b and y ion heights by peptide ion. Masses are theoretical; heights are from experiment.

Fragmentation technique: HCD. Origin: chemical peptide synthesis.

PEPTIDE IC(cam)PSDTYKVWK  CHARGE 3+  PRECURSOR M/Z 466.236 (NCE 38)
  333.192	1000 <y2>
  147.113	650 <y1>
  1026.526	630 <y8>
  274.122	440 <b2>
  432.261	430 <y3>
  560.355	350 <y4>
  562.293	340 <y9++>
  939.493	280 <y7>
  824.466	230 <y6>
  723.419	180 <y5>
  513.766	130 <y8++>
  412.737	60 <y6++>
  1123.578	50 <y9>
  362.213	30 <y5++>
  470.250	30 <y7++>

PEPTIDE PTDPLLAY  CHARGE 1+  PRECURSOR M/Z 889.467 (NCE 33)
  314.135	1000 <b3>
  524.271	630 <b5>
  637.356	440 <b6>
  411.187	310 <b4>
  708.393	220 <b7>
  576.339	200 <y5>
  366.202	70 <y3>
  182.081	40 <y1>
  199.108	30 <b2>

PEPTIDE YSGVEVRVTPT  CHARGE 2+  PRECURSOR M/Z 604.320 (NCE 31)
  801.446	1000 <y7>
  573.336	630 <y5>
  672.404	480 <y6>
  957.536	430 <y9>
  251.103	230 <b2>
  308.124	210 <b3>
  1044.568	210 <y10>
  407.193	90 <b4>
  900.515	80 <y8>
  536.235	70 <b5>
  635.304	50 <b6>

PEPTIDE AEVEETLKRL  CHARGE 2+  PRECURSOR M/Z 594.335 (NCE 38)
  201.087	1000 <b2>
  888.515	940 <y7>
  759.472	680 <y6>
  987.583	540 <y8>
  630.430	520 <y5>
  416.298	200 <y3>
  529.382	170 <y4>
  300.155	120 <b3>
  288.203	110 <y2>
  444.761	100 <y7++>
  494.295	80 <y8++>
  380.240	50 <y6++>
  315.719	30 <y5++>
  429.198	30 <b4>
  1116.626	30 <y9>
  132.102	20 <y1>
  558.817	20 <y9++>

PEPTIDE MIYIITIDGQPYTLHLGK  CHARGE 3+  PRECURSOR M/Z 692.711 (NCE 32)
  928.525	1000 <y8>
  245.132	870 <b2>
  408.195	660 <b3>
  454.277	340 <y4>
  464.766	270 <y8++>
  1228.632	270 <y11>
  521.279	210 <b4>
  204.134	190 <y2>
  668.409	190 <y6>
  1113.605	190 <y10>
  317.218	160 <y3>
  1442.764	120 <y13>
  567.361	110 <y5>
  831.472	100 <y7>
  721.886	90 <y13++>
  1341.716	90 <y12>
  778.428	80 <y14++>
  634.363	50 <b5>
  671.362	50 <y12++>
  147.113	40 <y1>
  614.820	40 <y11++>
  1555.848	40 <y14>
  735.411	30 <b6>
  557.306	20 <y10++>
  834.970	20 <y15++>
  916.501	20 <y16++>
  416.240	10 <y7++>
  1056.584	10 <y9>

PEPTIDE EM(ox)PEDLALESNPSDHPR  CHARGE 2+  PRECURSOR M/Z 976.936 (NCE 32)
  1222.581	1000 <y11>
  409.231	950 <y3>
  1151.544	890 <y10>
  909.417	870 <y8>
  1038.460	870 <y9>
  708.342	770 <y6>
  838.897	740 <y15++>
  1676.787	430 <y15>
  272.172	410 <y2>
  1335.665	350 <y12>
  277.085	340 <b2>
  455.212	310 <y8++>
  822.385	290 <y7>
  1450.692	270 <y13>
  175.119	110 <y1>
  731.292	100 <b6>
  802.329	80 <b7>
  725.850	60 <y13++>
  915.413	60 <b8>
  374.138	50 <b3>
  524.258	50 <y4>
  618.208	50 <b5>
  668.336	50 <y12++>
  1579.735	50 <y14>
  503.181	40 <b4>

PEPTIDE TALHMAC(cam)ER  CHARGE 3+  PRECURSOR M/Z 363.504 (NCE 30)
  666.270	1000 <y5>
  402.168	770 <y6++>
  535.229	540 <y4>
  803.329	170 <y6>
  175.119	150 <y1>
  464.192	140 <y3>
  458.710	70 <y7++>
  494.229	70 <y8++>
  173.092	60 <b2>
  423.235	20 <b4>

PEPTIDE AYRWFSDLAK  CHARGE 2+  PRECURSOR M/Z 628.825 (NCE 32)
  926.416	1000 <b7>
  147.113	330 <y1>
  1110.537	260 <b9>
  1039.500	240 <b8>
  218.150	200 <y2>
  331.234	130 <y3>
  463.711	90 <b7++>
  391.209	70 <b3>
  724.357	50 <b5>
  680.361	30 <y6>
  811.389	30 <b6>
  866.441	30 <y7>
  235.108	10 <b2>
  533.293	10 <y5>
  577.288	10 <b4>

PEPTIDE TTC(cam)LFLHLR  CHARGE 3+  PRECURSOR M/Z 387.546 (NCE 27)
  685.414	1000 <y5>
  425.262	630 <y3>
  538.346	580 <y4>
  479.768	370 <y7++>
  798.498	350 <y6>
  175.119	290 <y1>
  288.203	290 <y2>
  399.753	200 <y6++>
  203.103	170 <b2>
  343.211	160 <y5++>
  213.135	140 <y3++>
  530.292	130 <y8++>
  269.677	100 <y4++>
  958.529	20 <y7>
  363.133	10 <b3>

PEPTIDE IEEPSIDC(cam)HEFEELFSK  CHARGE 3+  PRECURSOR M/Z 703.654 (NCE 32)
  243.134	1000 <b2>
  869.393	810 <y14++>
  234.145	420 <y2>
  381.213	340 <y3>
  820.867	210 <y13++>
  720.809	200 <y11++>
  663.295	150 <y10++>
  494.297	140 <y4>
  899.451	140 <y7>
  147.113	130 <y1>
  372.177	130 <b3>
  1028.494	120 <y8>
  777.351	110 <y12++>
  1440.610	110 <y11>
  1357.573	90 <b11>
  1165.552	80 <y9>
  623.340	70 <y5>
  933.914	70 <y15++>
  998.436	70 <y16++>
  1325.583	70 <y10>
  679.290	60 <b11++>
  752.383	60 <y6>
  583.280	50 <y9++>
  1615.658	30 <b13>
  1486.615	20 <b12>
  1640.726	20 <y13>
  743.811	10 <b12++>
  1553.694	10 <y12>

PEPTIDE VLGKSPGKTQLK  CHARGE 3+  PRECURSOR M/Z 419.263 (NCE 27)
  522.314	1000 <y10++>
  578.856	650 <y11++>
  386.240	240 <y7++>
  771.472	190 <y7>
  429.756	140 <y8++>
  858.504	120 <y8>
  213.160	110 <b2>
  489.303	50 <y4>
  147.113	40 <y1>
  493.803	40 <y9++>
  260.197	20 <y2>
  555.338	20 <b11++>
  674.420	20 <y6>